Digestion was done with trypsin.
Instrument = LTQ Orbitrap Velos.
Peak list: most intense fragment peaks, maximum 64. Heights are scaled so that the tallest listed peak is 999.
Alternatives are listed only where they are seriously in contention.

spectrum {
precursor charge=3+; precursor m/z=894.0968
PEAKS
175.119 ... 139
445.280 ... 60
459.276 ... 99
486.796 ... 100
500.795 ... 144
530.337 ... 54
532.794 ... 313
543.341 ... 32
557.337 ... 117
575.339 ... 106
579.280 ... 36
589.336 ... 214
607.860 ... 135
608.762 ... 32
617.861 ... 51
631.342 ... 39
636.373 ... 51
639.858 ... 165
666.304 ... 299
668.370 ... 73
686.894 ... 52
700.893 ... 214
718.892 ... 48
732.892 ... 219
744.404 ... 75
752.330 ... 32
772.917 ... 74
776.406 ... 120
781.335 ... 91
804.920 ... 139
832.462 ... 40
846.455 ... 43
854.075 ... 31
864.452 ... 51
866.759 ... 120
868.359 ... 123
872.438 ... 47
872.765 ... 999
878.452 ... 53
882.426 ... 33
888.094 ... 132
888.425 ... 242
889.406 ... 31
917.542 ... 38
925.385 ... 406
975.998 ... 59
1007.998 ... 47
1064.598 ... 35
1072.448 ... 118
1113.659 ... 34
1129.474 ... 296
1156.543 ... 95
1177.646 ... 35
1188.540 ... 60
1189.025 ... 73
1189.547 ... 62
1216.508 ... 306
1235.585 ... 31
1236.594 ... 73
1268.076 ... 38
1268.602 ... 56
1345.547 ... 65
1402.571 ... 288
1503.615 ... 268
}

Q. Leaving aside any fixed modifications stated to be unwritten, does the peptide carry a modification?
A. Yes, it is modified: an iTRAQ 8-plex tag on the N-terminus and oxidation on M6.

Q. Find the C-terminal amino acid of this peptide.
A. Arginine [R].

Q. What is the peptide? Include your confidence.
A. [+304.2054]-TRLQNM[+15.9949]ITGESGFGSDSSSTER (0.99)

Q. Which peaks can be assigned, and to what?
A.
y1 175.119
b5++ 459.276
b6++ 532.794
y5 579.280
b7++ 589.336
y12++ 608.762
b8-NH3++ 631.342
b8++ 639.858
y6 666.304
b9++ 668.370
b10++ 732.892
b11++ 776.406
y7 781.335
b12++ 804.920
y8 868.359
prec-CH4SO+++ 872.765
b13++ 878.452
prec-H2O+++ 888.094
prec-NH3+++ 888.425
b5 917.542
y9 925.385
b16++ 1007.998
y10 1072.448
b7-CH4SO 1113.659
y11 1129.474
y12 1216.508
y13 1345.547
y14 1402.571
y15 1503.615

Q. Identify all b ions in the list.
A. b5, b6, b7, b8, b9, b10, b11, b12, b13 and b16.

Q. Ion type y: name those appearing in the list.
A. y1, y5, y6, y7, y8, y9, y10, y11, y12, y13, y14 and y15.

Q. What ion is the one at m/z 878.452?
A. You are looking at b13++ at m/z 878.452, which corresponds to the first 13 residues (TRLQNMITGESGF), charge 2+.